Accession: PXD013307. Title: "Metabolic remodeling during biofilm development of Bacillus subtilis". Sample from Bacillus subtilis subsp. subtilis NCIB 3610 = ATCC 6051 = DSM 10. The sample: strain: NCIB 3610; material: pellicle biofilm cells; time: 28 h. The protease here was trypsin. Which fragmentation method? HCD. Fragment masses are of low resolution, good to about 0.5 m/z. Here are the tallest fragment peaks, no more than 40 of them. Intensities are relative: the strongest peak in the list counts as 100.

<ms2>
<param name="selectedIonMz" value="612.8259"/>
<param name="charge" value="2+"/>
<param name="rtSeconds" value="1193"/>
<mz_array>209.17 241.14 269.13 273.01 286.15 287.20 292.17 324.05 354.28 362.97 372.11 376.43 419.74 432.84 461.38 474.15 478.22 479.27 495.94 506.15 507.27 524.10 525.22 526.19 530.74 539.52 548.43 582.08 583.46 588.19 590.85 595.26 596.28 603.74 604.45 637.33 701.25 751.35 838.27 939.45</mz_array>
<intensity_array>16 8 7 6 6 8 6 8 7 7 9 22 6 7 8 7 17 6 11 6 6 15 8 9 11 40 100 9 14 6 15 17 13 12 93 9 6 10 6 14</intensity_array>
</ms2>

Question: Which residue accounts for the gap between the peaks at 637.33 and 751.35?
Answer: The spacing of 114.02 matches asparagine (N), whose residue mass is 114.04.

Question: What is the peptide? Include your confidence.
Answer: RETHINLGRE
Confidence in the match: 99%

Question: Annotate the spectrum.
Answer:
* 269.13 = b2-NH3
* 287.20 = y2-NH3
* 376.43 = b6²⁺
* 419.74 = y7²⁺
* 474.15 = y4
* 506.15 = b4-H2O
* 524.10 = b4
* 539.52 = b9²⁺
* 588.19 = y5
* 603.74 = prec-H2O²⁺
* 637.33 = b5
* 701.25 = y6
* 751.35 = b6
* 838.27 = y7
* 939.45 = y8